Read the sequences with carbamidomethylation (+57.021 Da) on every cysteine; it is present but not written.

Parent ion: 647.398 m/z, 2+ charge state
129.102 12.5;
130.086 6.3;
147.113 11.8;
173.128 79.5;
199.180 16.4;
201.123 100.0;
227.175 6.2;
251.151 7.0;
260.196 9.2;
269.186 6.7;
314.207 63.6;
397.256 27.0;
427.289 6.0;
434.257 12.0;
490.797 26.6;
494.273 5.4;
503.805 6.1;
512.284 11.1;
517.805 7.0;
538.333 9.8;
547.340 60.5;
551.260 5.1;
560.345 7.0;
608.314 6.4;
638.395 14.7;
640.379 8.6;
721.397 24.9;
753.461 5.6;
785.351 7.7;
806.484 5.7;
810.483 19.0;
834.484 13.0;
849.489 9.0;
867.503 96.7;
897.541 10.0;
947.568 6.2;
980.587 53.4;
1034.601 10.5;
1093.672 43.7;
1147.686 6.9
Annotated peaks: 147.113 y1 +K; 260.196 y2 +L; 397.256 y3 +H; 512.284 y4 +D; 640.379 y5 +K; 753.461 y6 +L; 810.483 y7 +G; 867.503 y8 +G; 434.257 y8++; 980.587 y9 +L; 490.797 y9++; 1093.672 y10 +L; 547.340 y10++; 201.123 b2 +TV; 314.207 b3 +L; 427.289 b4 +L; 897.541 b9; 1034.601 b10 +H; 517.805 b10++; 1147.686 b11 +L; 129.102 y1-H2O; 130.086 y1-NH3; 494.273 y4-H2O; 849.489 y8-H2O; 538.333 y10-H2O++; 173.128 a2; 638.395 p-H2O++; 199.180 internal-LL-CO; 227.175 internal-LL; 251.151 internal-HL
Proposed sequence: TVLLGGLKDHLK 99%
PTMs: none
Monoisotopic mass: 1292.7816 Da
Bonds covered: 10 of 11
Source protein: Glutamine--fructose-6-phosphate aminotransferase [isomerizing] 2 (GFPT2, O94808)
Organism: Homo sapiens
Measured neutral mass: 1292.781 Da
Stretches of unproven order: T1-V2

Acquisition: This sample is of Homo sapiens origin. Fragment ions were generated by HCD.